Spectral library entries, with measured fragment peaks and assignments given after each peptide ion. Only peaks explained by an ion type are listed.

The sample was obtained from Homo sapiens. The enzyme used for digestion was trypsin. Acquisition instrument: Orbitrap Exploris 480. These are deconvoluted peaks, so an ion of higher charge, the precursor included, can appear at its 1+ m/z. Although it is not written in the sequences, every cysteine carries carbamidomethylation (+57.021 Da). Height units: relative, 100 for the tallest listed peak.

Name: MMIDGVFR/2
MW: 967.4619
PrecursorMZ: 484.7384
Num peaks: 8
120.081 81 imm. F
175.120 41 y1
235.093 48 a2
263.087 29 b2
478.278 42 y4
593.307 64 y5
706.386 100 y6
837.437 36 y7
Assignment confidence: very high, 99%

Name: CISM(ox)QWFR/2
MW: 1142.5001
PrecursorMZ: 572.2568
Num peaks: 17
120.081 6 imm. F
133.043 11 a1
175.119 9 y1
246.127 98 a2
274.122 15 b2
322.187 10 y2
361.153 4 b3
508.269 10 y3
540.261 3 precursor-CH4SO++
636.328 14 y4
719.363 7 y5-CH4SO
783.360 10 y5
806.394 72 y6-CH4SO
853.366 5 y6-NH3
870.392 100 y6
919.484 4 y7-CH4SO
983.477 6 y7
Assignment confidence: very high, 99%